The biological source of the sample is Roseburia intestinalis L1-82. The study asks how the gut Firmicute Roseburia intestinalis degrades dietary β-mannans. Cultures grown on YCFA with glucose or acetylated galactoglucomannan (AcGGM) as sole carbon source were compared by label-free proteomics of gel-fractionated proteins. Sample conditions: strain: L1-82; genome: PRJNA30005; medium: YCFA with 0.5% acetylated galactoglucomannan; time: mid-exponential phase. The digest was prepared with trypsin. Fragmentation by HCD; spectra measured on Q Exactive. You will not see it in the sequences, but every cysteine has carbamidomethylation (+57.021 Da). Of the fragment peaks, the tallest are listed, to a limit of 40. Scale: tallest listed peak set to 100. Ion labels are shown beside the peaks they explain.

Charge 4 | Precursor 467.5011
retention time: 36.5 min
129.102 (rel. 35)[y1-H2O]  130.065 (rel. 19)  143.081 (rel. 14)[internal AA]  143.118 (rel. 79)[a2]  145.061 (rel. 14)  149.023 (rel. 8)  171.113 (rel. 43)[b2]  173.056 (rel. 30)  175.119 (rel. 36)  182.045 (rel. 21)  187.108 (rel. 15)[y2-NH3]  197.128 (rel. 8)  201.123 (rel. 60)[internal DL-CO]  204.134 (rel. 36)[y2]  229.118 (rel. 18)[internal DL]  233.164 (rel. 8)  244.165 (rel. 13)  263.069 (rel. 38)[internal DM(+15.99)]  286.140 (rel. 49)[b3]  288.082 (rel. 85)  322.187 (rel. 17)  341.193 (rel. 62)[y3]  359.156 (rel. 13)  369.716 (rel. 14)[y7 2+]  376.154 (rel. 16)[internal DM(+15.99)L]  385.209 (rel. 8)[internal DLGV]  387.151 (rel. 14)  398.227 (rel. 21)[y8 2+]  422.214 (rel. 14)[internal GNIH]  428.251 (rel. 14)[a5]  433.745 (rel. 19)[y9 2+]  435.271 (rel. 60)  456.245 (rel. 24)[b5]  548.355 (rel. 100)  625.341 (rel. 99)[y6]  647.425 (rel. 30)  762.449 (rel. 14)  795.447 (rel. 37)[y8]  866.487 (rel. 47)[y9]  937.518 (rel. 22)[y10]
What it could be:
1. VADLGVDM(+15.99)LAAGIGNIHGK: confident, 99%
PTMs: oxidation on M8
Elemental formula: C80H135N23O26S
Mass error: +4.5 ppm
Bond coverage: 10 of 18
From protein: Fructose-1,6-bisphosphate aldolase, class II (fba, C7G5D8)
Order taken from the database: V1-A2, L4-G5, V6-L9, G14-I16, G18-K19